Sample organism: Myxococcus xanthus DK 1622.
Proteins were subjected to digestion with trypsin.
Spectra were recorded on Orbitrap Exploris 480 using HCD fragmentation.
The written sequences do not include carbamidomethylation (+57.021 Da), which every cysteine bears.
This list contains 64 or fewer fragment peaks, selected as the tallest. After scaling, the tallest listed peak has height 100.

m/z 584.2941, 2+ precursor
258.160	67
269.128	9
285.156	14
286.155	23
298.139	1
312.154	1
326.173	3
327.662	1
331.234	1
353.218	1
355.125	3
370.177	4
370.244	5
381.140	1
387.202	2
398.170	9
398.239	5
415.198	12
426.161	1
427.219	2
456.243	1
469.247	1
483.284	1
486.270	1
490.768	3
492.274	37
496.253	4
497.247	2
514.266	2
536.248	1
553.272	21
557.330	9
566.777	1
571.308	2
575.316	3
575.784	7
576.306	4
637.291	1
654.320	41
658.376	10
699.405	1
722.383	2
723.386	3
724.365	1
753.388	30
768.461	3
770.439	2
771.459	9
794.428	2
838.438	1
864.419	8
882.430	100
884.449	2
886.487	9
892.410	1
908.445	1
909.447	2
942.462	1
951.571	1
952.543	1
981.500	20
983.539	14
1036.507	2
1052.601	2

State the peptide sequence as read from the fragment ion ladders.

The 2+ precursor ion, m/z 584.2941, has neutral mass 1166.574 Da.

The y series is read from the C-terminus and starts from water plus a proton (19.018):
y(n) 496.253: +477.235 = an unassigned stretch
y(n) 553.272: +57.019 = G
y(n) 654.320: +101.048 = T
y(n) 753.388: +99.068 = V
y(n) 882.430: +129.042 = E
y(n) 981.500: +99.070 = V
From the final y ion to the full peptide (MH+): 186.08 = W

b series from the N-terminal end, starting value H+ (1.007):
b2 286.155: +285.148 = a gap that may be E + R, or V + W (this step gives no order)
b3 415.198: +129.043 = E
b4 514.266: +99.068 = V

From these steps alone: WVEVTG[477.235].

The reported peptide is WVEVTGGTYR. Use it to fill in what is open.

477.235 = GTYR (calculated 477.234)
The peptide's calculated mass is 1166.572 Da.

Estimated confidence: 99%
Fragment assignments:
496.253  y4+
553.272  y5+
654.320  y6+
327.662  y6++
753.388  y7+
882.430  y8+
981.500  y9+
286.155  b2+
415.198  b3+
514.266  b4+
536.248  y5-NH3+
637.291  y6-NH3+
864.419  y8-H2O+
258.160  a2+
387.202  a3+
486.270  a4+
575.784  p-NH3++